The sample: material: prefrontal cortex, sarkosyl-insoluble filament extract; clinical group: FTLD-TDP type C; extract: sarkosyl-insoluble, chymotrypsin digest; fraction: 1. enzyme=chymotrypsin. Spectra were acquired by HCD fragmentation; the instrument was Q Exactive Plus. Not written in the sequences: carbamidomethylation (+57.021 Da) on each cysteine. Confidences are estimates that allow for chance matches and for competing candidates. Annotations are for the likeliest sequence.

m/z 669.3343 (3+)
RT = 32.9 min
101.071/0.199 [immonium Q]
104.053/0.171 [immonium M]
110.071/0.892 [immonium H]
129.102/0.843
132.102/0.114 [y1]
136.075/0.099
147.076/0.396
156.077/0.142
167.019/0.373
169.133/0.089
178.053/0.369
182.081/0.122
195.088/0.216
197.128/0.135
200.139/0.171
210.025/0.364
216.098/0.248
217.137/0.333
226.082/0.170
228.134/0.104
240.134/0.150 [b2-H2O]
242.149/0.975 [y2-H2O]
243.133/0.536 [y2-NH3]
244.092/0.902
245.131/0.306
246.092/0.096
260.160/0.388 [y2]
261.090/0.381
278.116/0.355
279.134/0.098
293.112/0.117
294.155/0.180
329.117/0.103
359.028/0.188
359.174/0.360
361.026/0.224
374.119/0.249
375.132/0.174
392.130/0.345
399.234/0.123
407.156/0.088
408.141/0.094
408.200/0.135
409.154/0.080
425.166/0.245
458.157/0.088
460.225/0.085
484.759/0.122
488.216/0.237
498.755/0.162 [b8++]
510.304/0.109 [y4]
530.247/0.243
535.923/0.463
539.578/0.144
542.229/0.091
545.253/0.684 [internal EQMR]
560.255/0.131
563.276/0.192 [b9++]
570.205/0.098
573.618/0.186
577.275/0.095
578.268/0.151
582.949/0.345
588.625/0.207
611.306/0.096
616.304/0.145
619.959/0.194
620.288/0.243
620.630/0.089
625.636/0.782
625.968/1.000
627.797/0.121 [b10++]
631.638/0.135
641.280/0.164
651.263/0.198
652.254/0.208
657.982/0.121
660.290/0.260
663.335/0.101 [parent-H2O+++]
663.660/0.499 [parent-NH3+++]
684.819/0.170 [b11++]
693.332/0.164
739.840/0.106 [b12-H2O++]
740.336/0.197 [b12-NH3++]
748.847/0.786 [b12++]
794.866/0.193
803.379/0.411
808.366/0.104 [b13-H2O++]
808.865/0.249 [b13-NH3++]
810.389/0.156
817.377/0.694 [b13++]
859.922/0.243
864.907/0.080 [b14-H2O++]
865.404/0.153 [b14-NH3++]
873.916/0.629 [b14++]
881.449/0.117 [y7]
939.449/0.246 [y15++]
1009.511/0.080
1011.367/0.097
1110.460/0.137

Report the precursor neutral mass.
2004.981 Da. Working: subtract the proton mass 1.00728 from the m/z, then multiply by 3.

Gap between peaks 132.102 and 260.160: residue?
It works out to 128.058, which fits glutamine (Q) (residue mass 128.059).

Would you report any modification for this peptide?
Negative.

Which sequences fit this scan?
{"KEQMRVSHEENQHLQL": "99%"}

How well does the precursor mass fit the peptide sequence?
The m/z calculates to 669.3339, so the error is +0.6 ppm.

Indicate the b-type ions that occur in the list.
b8, b9, b10, b11, b12, b13 and b14.

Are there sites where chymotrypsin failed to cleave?
1 altogether: after L14.